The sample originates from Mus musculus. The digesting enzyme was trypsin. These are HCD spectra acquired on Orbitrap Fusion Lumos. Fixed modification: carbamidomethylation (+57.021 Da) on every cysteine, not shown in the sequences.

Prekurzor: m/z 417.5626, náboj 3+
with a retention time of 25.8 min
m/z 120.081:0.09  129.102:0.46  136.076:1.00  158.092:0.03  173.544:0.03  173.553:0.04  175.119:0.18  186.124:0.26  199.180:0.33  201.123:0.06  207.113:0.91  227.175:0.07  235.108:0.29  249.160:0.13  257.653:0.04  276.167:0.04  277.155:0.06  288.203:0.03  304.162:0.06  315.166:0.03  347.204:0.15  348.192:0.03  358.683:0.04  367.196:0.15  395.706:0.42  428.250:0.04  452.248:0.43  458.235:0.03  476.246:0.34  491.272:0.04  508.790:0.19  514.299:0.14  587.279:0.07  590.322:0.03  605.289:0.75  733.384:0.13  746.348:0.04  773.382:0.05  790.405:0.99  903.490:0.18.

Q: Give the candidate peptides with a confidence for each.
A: AYLLGKEEATR
Certainty: very strong, 99%

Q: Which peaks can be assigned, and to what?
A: imm Y (136.076) | y7+ (790.405) | a2+ (207.113) | y5+ (605.289) | y8++ (452.248) | y7++ (395.706) | y4+ (476.246) | int(LL-CO) (199.180) | b2+ (235.108) | int(GK) (186.124) | y9++ (508.790) | y1+ (175.119) | y8+ (903.490) | y6++ (367.196) | y3+ (347.204) | y6+ (733.384) | int(YL-CO) (249.160) | y5-H2O+ (587.279) | int(LL) (227.175) | int(YL) (277.155) | y7-NH3+ (773.382) | y6-NH3++ (358.683) | y2+ (276.167) | int(LGKE) (428.250) | b3+ (348.192) | int(GKE) (315.166) | y10++ (590.322) | y1-NH3+ (158.092) | y4-H2O+ (458.235)

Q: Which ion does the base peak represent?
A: The ion imm Y gives the peak at m/z 136.076; it corresponds to the immonium ion of tyrosine.

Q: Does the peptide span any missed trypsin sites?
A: Uncut after K6; total 1.